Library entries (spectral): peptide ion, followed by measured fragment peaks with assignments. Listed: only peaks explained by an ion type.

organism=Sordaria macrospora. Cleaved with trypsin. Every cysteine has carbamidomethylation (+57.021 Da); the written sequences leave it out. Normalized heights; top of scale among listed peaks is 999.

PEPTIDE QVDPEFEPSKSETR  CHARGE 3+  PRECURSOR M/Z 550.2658
120.081 184 imm(F)
175.119 120 y1
185.092 79 PS internal
199.107 105 PE-CO internal
200.139 192 a2
210.124 63 b2-H2O
211.107 140 b2-NH3
213.087 79 DP internal
216.135 25 SK internal
227.102 180 PE internal
228.134 47 b2
249.123 74 EF-CO internal
276.166 249 y2
277.118 69 EF internal
314.135 24 EPS internal
325.150 155 b3-H2O
326.136 27 b3-NH3
342.129 127 DPE internal
374.172 78 PEF internal
402.713 278 y7++
436.214 123 y11+++
458.228 32 y8-H2O++
489.199 29 DPEF internal
492.240 240 y4
503.213 124 PEFE internal
544.259 77 parent-H2O+++
596.282 57 y10-H2O++
605.288 98 y10++
620.335 112 y5
653.817 290 y11++
698.313 123 b6-H2O
707.367 157 y6
711.326 65 y12++
804.419 999 y7
827.358 153 b7-H2O
933.462 132 y8
1080.533 367 y9
1209.567 29 y10
How sure: 99%

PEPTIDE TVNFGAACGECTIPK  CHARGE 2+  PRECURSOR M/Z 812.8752
147.113 111 y1
173.129 749 a2
201.124 473 b2
214.118 48 VN internal
226.155 155 y2-H2O
234.124 440 NF-CO internal
244.165 999 y2
262.118 237 NF internal
276.135 52 FGA internal
315.166 533 b3
319.139 200 NFG internal
347.101 79 CGE internal
357.249 64 y3
390.178 89 NFGA internal
434.237 61 a4
462.234 62 b4
572.283 69 b6-H2O
618.326 154 y5
747.365 60 y6
803.348 56 b8-H2O
804.393 339 y7
964.423 514 y8
1035.457 686 y9
1106.492 320 y10
1163.515 956 y11
1310.590 355 y12
1424.631 238 y13
How sure: 99%

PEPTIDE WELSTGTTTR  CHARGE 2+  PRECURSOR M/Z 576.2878
86.097 85 imm(L/I)
159.091 390 imm(W)
175.119 56 y1
201.123 25 LS internal
276.166 12 y2
288.134 211 a2
316.128 461 b2
377.214 36 y3
429.210 29 b3
478.263 49 y4
517.270 11 y5-H2O
535.283 235 y5
567.774 14 parent-NH3++
619.304 10 y6-NH3
636.332 242 y6
705.346 34 y7-H2O
723.362 587 y7
818.434 63 y8-H2O
819.420 14 y8-NH3
836.447 999 y8
947.479 83 y9-H2O
965.486 285 y9
How sure: 99%